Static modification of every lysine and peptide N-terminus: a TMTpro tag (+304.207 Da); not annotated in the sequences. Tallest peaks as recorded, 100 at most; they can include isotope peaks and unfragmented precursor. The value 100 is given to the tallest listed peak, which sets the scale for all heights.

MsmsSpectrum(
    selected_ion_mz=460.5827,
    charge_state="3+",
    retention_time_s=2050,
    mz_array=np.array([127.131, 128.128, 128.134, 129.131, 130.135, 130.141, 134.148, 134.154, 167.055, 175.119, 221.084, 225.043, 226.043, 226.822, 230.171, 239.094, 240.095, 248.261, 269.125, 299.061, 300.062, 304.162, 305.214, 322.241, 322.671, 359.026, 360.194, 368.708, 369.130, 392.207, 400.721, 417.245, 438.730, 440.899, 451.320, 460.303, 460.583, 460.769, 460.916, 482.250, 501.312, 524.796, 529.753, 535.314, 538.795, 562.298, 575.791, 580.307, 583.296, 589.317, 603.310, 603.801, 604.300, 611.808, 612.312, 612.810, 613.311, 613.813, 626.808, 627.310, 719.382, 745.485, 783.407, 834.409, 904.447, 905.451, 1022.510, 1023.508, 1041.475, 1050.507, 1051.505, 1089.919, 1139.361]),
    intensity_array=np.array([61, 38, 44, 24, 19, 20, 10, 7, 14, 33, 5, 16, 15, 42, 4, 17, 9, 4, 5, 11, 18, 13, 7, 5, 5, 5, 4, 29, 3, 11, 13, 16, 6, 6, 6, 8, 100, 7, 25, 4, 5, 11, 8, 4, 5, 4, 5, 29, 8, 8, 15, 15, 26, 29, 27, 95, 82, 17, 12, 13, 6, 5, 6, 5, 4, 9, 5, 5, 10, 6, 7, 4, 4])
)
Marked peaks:
y(1) +R 175.119
y(2) +E 304.162
y(3) +I 417.245
y(4) +Y 580.307
y(5) 2+ +R 368.708
b(3) 2+ +H[+15.9949]AD 322.671
b(4) 2+ +R 400.721
b(5) 2+ +Y 482.250
b(6) 2+ +I 538.795
b(7) 2+ +E 603.310
y(4)-H2O 562.298
y(5)-NH3 719.382
y(5)-NH3 2+ 360.194
y(6)-NH3 834.409
y(7)-NH3 905.451
b(4)-NH3 783.407
b(4)-NH3 2+ 392.207
a(2) 501.312
parent 3+ 460.583
intact tag 305.214
reporter 127.131
reporter 128.128
reporter 128.134
reporter 129.131
reporter 130.135
reporter 130.141
reporter 134.148
reporter 134.154
parent 3+ iso1 460.916
Peptide candidates: {"H[+15.9949]ADRYIER": 0.75}
Observed mass: 1378.726 Da

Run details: Peptides were produced with trypsin as the protease. Acquisition was done on Orbitrap Fusion Lumos.